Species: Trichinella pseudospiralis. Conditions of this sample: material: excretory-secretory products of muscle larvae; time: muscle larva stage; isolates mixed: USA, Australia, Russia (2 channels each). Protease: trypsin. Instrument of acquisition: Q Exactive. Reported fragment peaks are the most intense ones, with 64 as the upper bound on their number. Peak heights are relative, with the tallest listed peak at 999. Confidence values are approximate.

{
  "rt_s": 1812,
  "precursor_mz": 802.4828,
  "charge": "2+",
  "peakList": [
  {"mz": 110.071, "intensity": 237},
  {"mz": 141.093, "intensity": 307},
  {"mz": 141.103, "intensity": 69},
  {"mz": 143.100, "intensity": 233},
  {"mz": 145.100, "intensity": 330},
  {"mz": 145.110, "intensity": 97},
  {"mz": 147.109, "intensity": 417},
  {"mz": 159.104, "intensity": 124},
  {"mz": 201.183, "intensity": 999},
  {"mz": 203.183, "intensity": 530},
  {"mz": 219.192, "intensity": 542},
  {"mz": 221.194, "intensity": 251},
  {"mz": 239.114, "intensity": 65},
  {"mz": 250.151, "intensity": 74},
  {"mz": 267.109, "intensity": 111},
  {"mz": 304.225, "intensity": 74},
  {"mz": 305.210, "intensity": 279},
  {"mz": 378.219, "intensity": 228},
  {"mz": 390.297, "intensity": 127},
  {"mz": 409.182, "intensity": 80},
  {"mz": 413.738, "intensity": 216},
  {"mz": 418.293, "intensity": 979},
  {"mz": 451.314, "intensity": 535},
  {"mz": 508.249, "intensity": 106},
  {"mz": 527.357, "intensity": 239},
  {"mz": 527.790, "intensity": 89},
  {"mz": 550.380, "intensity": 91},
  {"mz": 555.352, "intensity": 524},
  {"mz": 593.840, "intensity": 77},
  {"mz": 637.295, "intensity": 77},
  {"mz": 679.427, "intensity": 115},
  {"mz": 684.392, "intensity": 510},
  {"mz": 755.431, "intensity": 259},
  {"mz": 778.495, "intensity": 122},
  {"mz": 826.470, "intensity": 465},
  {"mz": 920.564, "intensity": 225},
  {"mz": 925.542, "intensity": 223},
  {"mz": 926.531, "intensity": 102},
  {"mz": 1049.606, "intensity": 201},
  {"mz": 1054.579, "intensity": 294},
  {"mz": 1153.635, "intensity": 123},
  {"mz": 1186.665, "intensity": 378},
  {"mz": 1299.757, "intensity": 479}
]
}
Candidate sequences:
1. (itraq8)-LHEAAVEVK(itraq8) (very high, 99%)
Mods: an iTRAQ 8-plex tag on the N-terminus and an iTRAQ 8-plex tag on K9
Matched intensity: 59%
Marked peaks:
451.314 y1
550.380 y2
679.427 y3
778.495 y4
920.564 y6
1049.606 y7
1186.665 y8
593.840 y8++
418.293 b1
555.352 b2
684.392 b3
755.431 b4
378.219 b4++
826.470 b5
413.738 b5++
925.542 b6
1054.579 b7
527.790 b7++
1153.635 b8
390.297 a1
527.357 a2
239.114 int HE-CO
267.109 int HE
409.182 int HEAA
110.071 imm H
305.210 intact tag